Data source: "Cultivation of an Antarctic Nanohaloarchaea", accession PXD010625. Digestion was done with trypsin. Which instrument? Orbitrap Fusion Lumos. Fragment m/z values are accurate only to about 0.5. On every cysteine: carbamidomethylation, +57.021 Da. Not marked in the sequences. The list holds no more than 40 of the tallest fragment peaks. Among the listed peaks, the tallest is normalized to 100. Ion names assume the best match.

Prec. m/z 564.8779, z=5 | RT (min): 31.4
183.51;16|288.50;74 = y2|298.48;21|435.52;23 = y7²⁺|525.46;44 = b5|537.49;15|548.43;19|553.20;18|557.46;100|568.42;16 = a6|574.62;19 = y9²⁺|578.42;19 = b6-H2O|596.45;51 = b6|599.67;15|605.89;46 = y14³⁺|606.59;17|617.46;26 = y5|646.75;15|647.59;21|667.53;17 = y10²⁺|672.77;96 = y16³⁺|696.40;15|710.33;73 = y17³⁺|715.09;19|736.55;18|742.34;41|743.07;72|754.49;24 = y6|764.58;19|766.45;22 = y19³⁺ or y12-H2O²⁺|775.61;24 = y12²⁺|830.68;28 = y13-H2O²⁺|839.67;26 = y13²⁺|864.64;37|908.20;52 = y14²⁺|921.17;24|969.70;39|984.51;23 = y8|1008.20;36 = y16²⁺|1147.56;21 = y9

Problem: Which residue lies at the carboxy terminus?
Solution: R (arginine).

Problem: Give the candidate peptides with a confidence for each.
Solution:
1. GKLPEAPISIHQESWYDDHDVDLR | 99%

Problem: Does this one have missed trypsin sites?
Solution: Yes, 1: after K2.

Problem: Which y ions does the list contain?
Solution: y2, y5, y6, y7, y8, y9, y10, y12, y13, y14, y16 and y17.

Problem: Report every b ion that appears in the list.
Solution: b5 and b6.